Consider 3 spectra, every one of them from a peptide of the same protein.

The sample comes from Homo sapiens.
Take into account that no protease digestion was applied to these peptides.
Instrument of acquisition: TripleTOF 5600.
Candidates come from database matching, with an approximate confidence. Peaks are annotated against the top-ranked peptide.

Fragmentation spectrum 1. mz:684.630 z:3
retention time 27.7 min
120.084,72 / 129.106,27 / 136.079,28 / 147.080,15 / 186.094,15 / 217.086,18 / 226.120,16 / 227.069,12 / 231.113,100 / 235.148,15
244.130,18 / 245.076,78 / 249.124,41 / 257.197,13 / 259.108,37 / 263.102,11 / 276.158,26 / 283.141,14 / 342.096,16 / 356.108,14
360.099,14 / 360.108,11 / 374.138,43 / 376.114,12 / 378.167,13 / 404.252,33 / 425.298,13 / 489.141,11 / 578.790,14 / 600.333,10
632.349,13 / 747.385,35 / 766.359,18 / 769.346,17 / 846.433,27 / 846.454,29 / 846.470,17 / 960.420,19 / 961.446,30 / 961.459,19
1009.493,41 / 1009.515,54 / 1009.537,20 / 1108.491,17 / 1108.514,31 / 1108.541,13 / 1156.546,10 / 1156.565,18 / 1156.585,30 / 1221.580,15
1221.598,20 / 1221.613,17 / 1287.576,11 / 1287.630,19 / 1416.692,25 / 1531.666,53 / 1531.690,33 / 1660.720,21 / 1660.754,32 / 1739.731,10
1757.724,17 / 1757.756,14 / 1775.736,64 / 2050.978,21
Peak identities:
ion	m/z
y2	276.158
y3	404.252
y5	632.349
y6	747.385
y7	846.454
y8	1009.515
y9	1156.585
y9²⁺	578.790
y10	1287.630
y11	1416.692
y12	1531.690
y12²⁺	766.359
y13	1660.754
y14	1775.736
y14-H2O	1757.756
b2-H2O	259.108
b3-H2O	374.138
a2	249.124
internal DEM	376.114
internal YVD	378.167
internal DEDE	489.141
Match: EFDEDEMFYVDLDKKE
Chance of being right: 0.99

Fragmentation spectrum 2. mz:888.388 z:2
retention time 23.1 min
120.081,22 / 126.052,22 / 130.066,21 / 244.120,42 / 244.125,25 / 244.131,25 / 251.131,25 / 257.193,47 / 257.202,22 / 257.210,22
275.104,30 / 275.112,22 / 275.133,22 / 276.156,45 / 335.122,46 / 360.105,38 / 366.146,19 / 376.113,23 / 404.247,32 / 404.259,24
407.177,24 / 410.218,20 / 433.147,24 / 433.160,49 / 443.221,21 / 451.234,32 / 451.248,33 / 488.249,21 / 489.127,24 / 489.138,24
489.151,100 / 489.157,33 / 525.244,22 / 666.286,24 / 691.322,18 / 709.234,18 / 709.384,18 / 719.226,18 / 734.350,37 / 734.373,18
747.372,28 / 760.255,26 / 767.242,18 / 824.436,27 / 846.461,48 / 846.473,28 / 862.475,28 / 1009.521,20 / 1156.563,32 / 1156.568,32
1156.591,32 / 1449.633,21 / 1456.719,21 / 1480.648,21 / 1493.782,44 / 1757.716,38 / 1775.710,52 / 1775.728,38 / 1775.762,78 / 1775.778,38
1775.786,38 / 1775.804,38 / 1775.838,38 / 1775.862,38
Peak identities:
ion	m/z
y2	276.156
y3	404.247
y7	846.461
y8	1009.521
y9	1156.591
b3	360.105
b4	489.151
prec	1775.778
immonium F	120.081
Match: DEDEMFYVDLDKKE
Chance of being right: 0.99

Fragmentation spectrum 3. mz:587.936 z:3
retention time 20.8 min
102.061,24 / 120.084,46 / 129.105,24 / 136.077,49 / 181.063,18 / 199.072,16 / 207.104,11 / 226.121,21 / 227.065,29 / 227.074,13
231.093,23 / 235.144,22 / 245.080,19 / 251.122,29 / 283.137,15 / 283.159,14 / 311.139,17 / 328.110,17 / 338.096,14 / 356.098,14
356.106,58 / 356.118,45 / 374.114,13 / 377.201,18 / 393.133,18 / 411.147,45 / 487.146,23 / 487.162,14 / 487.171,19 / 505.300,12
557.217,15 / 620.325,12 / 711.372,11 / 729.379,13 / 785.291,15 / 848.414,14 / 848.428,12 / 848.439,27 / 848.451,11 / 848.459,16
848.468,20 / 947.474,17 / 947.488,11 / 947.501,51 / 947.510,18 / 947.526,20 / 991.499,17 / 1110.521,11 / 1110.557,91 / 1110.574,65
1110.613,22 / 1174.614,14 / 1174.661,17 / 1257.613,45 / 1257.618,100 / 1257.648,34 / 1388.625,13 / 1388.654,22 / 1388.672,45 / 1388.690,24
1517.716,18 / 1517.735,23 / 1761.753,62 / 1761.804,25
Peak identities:
ion	m/z
y3	377.201
y4	505.300
y5	620.325
y7	848.439
y8	947.501
y9	1110.574
y10	1257.648
y11	1388.672
y12	1517.716
b2	245.080
b3	374.114
y2-H2O	231.093
b2-H2O	227.065
b3-H2O	356.106
b4-H2O	487.146
immonium Y	136.077
Match: EDEMFYVDLDKKET
Chance of being right: 0.99

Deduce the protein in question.
HLA class II histocompatibility antigen, DP alpha 1 chain (HLA-DPA1, P20036).

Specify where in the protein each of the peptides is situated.
EFDEDEMFYVDLDKKE (56-71), DEDEMFYVDLDKKE (58-71), EDEMFYVDLDKKET (59-72).

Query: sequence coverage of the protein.
covered=17; length=260 residues; coverage=7%